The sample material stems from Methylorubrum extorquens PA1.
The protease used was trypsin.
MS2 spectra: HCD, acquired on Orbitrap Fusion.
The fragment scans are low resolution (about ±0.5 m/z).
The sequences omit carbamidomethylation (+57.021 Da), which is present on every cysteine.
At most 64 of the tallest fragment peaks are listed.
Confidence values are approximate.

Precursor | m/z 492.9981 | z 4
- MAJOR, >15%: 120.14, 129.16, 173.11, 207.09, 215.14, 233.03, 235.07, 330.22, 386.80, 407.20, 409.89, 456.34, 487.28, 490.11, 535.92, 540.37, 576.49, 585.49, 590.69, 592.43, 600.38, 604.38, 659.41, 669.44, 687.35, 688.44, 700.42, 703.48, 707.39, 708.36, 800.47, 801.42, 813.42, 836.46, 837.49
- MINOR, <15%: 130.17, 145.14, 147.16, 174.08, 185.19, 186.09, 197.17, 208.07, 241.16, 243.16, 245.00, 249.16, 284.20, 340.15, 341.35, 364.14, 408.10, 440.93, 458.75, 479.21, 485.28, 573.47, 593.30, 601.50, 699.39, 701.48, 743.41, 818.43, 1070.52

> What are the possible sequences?
SISHDFLVSFEDGKPYK 0.99

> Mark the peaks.
147.16 y1
407.20 y3
592.43 y5
707.39 y6
836.46 y7
1070.52 y9
535.92 y9²⁺
585.49 y10²⁺
540.37 b5
687.35 b6
800.47 b7
129.16 y1-H2O
818.43 y7-H2O
576.49 y10-H2O²⁺
669.44 b6-H2O
173.11 a2
120.14 F immonium
408.10 y3 13C
688.44 b6 13C
708.36 y6 13C
801.42 b7 13C
837.49 y7 13C

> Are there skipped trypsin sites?
Zero.